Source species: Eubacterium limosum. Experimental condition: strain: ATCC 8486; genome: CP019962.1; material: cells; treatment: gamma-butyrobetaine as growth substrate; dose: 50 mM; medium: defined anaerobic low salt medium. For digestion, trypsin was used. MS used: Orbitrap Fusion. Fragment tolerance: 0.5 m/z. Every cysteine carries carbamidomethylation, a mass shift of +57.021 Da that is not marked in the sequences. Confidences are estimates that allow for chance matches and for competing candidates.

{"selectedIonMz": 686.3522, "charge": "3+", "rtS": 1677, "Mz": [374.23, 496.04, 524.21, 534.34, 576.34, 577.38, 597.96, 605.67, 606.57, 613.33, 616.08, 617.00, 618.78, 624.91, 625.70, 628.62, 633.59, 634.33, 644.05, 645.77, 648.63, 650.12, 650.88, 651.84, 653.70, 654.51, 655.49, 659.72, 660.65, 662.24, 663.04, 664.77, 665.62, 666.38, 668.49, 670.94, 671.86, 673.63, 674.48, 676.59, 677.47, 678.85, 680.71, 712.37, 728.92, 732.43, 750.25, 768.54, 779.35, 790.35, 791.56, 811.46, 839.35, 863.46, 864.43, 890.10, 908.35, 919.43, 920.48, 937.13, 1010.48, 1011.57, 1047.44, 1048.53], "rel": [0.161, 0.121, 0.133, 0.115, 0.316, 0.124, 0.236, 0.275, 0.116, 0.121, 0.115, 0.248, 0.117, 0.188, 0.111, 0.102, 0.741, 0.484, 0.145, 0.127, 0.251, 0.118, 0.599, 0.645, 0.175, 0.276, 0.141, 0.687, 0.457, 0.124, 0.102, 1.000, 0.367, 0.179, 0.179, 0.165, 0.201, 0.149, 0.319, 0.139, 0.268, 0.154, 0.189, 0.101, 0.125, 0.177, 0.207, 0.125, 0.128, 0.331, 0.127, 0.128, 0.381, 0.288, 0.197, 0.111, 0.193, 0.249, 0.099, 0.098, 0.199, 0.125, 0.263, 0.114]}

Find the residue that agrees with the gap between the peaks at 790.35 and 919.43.
Between the peaks lies a gap of 129.08, matching glutamate (E), for which the residue mass is 129.04.

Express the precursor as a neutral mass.
2056.035 Da [(m/z − 1.00728) × 3].

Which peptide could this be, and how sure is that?
GGAGHGSLIIFGAEDVSDAKR (firm)

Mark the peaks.
y3: 374.23
b7 or y10²⁺: 524.21
b12²⁺: 534.34
y5: 576.34
y5 iso1: 577.38
y11²⁺: 597.96
b14²⁺: 634.33
y12²⁺: 654.51
b16-H2O²⁺ or b9-H2O: 732.43
b9: 750.25
y7: 790.35
y16²⁺: 839.35
b10: 863.46
b10 iso1: 864.43
y8: 919.43
y8 iso1: 920.48
b11: 1010.48
b11 iso1: 1011.57
y10: 1047.44
y10 iso1: 1048.53

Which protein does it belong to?
Microcompartment protein PduB (pduB, A0A0U3E083), residues 109 to 129.

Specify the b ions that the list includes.
b9, b10, b11, b12 and b14.

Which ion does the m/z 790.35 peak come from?
It is y7 at m/z 790.35: the last 7 residues (DVSDAKR), charge 1+.

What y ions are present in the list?
y3, y5, y7, y8, y10, y11, y12 and y16.